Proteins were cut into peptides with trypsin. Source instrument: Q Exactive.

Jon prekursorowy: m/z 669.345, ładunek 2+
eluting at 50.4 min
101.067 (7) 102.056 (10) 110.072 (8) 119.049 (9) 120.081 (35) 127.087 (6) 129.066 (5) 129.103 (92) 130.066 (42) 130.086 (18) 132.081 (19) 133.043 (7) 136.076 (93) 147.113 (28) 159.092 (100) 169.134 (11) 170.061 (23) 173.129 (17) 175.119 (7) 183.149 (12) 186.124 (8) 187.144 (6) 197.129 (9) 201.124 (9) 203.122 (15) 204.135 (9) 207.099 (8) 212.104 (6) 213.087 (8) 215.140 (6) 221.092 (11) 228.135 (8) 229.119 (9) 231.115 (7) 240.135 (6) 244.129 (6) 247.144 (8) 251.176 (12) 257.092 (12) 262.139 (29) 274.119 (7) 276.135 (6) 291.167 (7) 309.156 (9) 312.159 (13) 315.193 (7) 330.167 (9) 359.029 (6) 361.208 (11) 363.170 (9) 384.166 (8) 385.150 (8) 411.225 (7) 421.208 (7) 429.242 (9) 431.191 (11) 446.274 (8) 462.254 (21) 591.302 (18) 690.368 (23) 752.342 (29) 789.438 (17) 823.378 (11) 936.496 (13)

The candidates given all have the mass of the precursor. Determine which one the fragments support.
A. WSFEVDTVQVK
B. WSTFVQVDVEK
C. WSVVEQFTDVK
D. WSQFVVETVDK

D, which is WSQFVVETVDK. Totals of matched b and y ions: 2 for A, 2 for B, 4 for C and 9 for D.

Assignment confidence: 99%
Peaks accounted for:
147.113,y1+
262.139,y2+
361.208,y3+
462.254,y4+
591.302,y5+
690.368,y6+
789.438,y7+
936.496,y8+
274.119,b2+
129.103,y1-H2O+
130.086,y1-NH3+
244.129,y2-H2O+
384.166,b3-H2O+
385.150,b3-NH3+
330.167,internal-VET
363.170,internal-SQF
102.056,immonium E
120.081,immonium F
159.092,immonium W